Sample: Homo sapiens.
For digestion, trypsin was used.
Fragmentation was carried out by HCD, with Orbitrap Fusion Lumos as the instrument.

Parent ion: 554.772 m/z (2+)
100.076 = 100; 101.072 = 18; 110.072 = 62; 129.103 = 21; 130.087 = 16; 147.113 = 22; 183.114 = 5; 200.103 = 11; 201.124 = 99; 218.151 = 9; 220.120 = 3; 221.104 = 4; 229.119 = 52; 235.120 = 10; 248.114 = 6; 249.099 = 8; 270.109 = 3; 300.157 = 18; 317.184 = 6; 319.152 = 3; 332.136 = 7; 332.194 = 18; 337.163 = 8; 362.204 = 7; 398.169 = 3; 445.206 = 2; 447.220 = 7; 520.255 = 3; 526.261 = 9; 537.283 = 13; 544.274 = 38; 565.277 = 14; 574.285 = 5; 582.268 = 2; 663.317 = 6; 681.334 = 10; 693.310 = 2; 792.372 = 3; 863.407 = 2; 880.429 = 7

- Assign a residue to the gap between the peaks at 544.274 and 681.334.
  Subtraction gives 137.060, which matches the residue mass of histidine (H) (137.059).

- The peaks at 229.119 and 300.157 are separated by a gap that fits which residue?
  The distance between the peaks is 71.038, which fits the residue mass of alanine (A), 71.037.

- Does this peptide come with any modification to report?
  Negative.

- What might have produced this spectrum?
  DLAQHPDGGAK
ID confidence: 99%

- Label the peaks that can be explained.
    101.07 Imm-Q
  110.07 Imm-H
  129.10 y1-H2O
  130.09 y1-NH3
  147.11 y1
  200.10 int. AQ
  201.12 a2
  218.15 y2
  229.12 b2
  235.12 int. HP
  270.11 int. PDG
  300.16 b3
  332.19 y4
  337.16 int. AQH
  398.17 int. PDGGA
  447.22 y5
  526.26 y6-H2O
  537.28 a5
  544.27 y6
  565.28 b5
  663.32 y7-H2O
  681.33 y7
  792.37 y8-NH3
  863.41 y9-NH3
  880.43 y9

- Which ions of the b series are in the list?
  b2, b3 and b5.

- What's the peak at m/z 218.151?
  The peak at m/z 218.151 belongs to y2, i.e. the last 2 residues (AK), charge 1+.